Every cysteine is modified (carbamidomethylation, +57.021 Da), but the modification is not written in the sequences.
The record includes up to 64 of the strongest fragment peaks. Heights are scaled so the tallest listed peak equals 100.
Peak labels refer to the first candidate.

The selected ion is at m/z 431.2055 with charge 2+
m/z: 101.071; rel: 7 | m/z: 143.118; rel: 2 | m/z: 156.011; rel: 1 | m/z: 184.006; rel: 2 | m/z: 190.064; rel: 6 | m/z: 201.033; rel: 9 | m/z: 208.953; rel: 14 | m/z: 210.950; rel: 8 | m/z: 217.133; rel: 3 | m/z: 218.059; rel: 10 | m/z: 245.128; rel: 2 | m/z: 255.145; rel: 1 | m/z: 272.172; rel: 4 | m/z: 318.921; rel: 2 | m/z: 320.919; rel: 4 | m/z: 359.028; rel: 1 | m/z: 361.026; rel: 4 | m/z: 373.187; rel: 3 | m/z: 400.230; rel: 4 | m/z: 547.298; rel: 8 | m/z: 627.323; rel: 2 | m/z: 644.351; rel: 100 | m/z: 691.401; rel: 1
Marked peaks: y2 +PR 272.172 | y3 +Q 400.230 | y4 +F 547.298 | y5 +P 644.351 | b2 +GC 218.059 | y2-17 255.145 | y5-17 627.323 | a2 190.064 | internal-PF-28 217.133 | internal-PF 245.128 | internal-PFQ 373.187 | imm(Q) 101.071
Peptide: GCPFQPR (confident)
Monoisotopic mass: 860.3963 Da
Error: +0.2 ppm
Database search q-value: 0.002
From protein: Oligopeptide transport ATP-binding protein OppD (oppD, P76027)
Species: Escherichia coli
Residues the ladder does not order: G1-C2, P6-R7

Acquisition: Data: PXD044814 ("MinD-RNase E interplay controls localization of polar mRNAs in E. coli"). Sampled organism(s): Escherichia coli. Conditions of this sample: strain: chi1488 (minicell-producing); material: minicells (cell poles); extract: anti-GFP pull-down of MS2-GFP-bound RNA, on-bead tryptic digest. The sample was digested using trypsin. Spectra from Q Exactive Plus. Fragments with a clear isotope pattern were recalculated as singly charged ions.